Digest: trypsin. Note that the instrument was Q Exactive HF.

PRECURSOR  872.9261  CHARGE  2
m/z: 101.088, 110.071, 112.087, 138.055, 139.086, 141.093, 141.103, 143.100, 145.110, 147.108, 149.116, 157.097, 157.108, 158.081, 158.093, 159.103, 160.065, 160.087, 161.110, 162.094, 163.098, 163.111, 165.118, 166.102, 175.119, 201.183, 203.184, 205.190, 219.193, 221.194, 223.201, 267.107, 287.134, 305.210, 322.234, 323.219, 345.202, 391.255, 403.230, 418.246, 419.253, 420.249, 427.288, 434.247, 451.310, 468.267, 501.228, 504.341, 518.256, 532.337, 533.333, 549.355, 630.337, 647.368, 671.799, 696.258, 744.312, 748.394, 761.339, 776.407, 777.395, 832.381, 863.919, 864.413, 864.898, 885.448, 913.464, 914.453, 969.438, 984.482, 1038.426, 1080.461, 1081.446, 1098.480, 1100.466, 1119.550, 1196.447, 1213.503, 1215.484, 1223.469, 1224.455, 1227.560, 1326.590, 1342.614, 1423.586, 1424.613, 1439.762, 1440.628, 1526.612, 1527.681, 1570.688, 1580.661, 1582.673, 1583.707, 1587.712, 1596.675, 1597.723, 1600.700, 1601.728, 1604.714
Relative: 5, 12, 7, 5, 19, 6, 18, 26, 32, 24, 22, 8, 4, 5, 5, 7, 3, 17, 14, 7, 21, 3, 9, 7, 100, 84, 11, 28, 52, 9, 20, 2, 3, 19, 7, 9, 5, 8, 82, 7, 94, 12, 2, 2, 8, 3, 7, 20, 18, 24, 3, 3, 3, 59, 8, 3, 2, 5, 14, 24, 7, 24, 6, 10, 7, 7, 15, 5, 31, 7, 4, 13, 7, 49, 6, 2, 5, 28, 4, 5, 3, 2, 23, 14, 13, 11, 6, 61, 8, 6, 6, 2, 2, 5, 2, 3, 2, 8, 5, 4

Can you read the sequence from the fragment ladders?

The 2+ precursor at m/z 872.9261 corresponds to a neutral mass of 1743.838 Da.

y ladder, read from the C-terminal end, beginning with water plus a proton (19.018):
y1 175.119: +156.101 = R
y3 403.230: +228.111 = a gap that may be D + L/I, or E + V, or M + P (this step gives no order)
y4 518.256: +115.026 = D
y6 761.339: +243.083 = a gap that may be D + Q, or E + N, or G + W (this step gives no order)
y7 832.381: +71.042 = A
y8 969.438: +137.057 = H
y9 1098.480: +129.042 = E
y10 1213.503: +115.023 = D
y11 1326.590: +113.087 = L/I
Interval from the last y ion to the full peptide (MH+): 418.25 = N with the terminal +304.21

b ions: N-terminus first, starting mass one proton (1.007):
b1 419.253: +418.246 = N with the terminal +304.21
b2 532.337: +113.084 = L/I
b3 647.368: +115.031 = D
b4 776.407: +129.039 = E
b5 913.464: +137.057 = H
b(n) 1342.614: +429.150 = an unread stretch
Subtract the last b ion from the whole peptide (MH+, less water): 384.22 = an unread stretch

These singly charged ions give only part of the sequence: [iTRAQ8plex]-NLDEHA[243.083 Da]D[228.111 Da]R. Mass does not tell L from I, so L stands for either.

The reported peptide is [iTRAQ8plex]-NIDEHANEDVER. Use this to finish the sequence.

243.083 = NE (calculated 243.086)
228.111 = VE (calculated 228.111)
The peptide's calculated mass is 1743.833 Da.

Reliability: high, 99%
Labelled peaks: immonium H (110.071), immonium R-NH3 (112.087), y1-H2O+ (157.108), y1-NH3+ (158.093), y1+ (175.119), int(EH) (267.107), y2-NH3+ (287.134), tag ion (305.210), a1+ (391.255), y3+ (403.230), b1+ (419.253), y4-NH3+ (501.228), a2+ (504.341), y4+ (518.256), b2+ (532.337), b3-NH3+ (630.337), b3+ (647.368), y6-NH3+ (744.312), y6+ (761.339), b4+ (776.407), y7+ (832.381), prec-H2O++ (863.919), prec-NH3++ (864.413), b5+ (913.464), y8+ (969.438), y9-H2O+ (1080.461), y9-NH3+ (1081.446), y9+ (1098.480), y10+ (1213.503), y11+ (1326.590), b9+ (1342.614)